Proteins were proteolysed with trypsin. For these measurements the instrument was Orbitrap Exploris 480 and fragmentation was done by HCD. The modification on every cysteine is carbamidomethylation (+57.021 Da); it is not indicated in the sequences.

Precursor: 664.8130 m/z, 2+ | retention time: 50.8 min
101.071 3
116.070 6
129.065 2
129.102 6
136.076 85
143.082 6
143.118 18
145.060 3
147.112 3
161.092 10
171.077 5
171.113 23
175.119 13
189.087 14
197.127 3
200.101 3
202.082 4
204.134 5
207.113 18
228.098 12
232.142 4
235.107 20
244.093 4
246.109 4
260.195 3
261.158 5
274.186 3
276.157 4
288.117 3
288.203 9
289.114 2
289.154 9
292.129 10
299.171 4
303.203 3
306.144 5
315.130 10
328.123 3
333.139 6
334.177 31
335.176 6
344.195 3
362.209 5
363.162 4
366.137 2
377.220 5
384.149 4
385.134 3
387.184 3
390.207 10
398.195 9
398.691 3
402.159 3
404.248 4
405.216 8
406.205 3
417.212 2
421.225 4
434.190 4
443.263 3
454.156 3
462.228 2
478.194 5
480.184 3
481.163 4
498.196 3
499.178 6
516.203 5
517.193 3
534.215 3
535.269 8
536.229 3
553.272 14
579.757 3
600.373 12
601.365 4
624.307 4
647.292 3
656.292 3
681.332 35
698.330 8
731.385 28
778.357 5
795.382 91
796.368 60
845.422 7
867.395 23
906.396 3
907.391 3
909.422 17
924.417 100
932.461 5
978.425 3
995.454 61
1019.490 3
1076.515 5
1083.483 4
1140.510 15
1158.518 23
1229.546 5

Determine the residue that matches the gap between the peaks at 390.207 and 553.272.
Subtraction gives 163.065, which matches the residue mass of tyrosine (Y) (163.063).

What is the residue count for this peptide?
The peptide is 14 residues long.

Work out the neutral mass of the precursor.
1327.611 Da [(m/z − 1.00728) × 2].

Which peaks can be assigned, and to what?
| m/z | ion |
|---|---|
| 175.119 | y1+ +R |
| 232.142 | y2+ +G |
| 390.207 | y4+ +SA |
| 553.272 | y5+ +Y |
| 624.307 | y6+ +A |
| 681.332 | y7+ +G |
| 796.368 | y8+ +D |
| 398.691 | y8++ |
| 867.395 | y9+ +A |
| 924.417 | y10+ +G |
| 995.454 | y11+ +A |
| 1158.518 | y12+ +Y |
| 579.757 | y12++ |
| 1229.546 | y13+ +A |
| 171.113 | b2+ +VA |
| 334.177 | b3+ +Y |
| 405.216 | b4+ +A |
| 462.228 | b5+ +G |
| 535.269 | y5-H2O+ |
| 778.357 | y8-H2O+ |
| 906.396 | y10-H2O+ |
| 907.391 | y10-NH3+ |
| 978.425 | y11-NH3+ |
| 1140.510 | y12-H2O+ |
| 143.118 | a2+ |
| 377.220 | a4+ |
| 656.292 | precursor-NH3++ |
| 101.071 | internal-AG-CO |
| 129.065 | internal-AG |
| 200.101 | internal-AGA |
| 207.113 | internal-AY-CO |
| 235.107 | internal-AY |
| 244.093 | internal-GAD |
| 292.129 | internal-YAG |
| 306.144 | internal-AYA |
| 315.130 | internal-AGAD |
| 136.076 | immonium Y |

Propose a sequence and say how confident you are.
VAYAGADGAYSAGR, very strong, 99%
Likely co-fragmented peptide: STGSSNPYNM[Oxidation]VR [z=2] - b2+ 189.087, b3+ 246.109, y2+ 274.186, b4+ 333.139, y3+ 421.225, b6+ 534.215, y5+ 698.330, y6+ 795.382, y7+ 909.422, y9+ 1083.483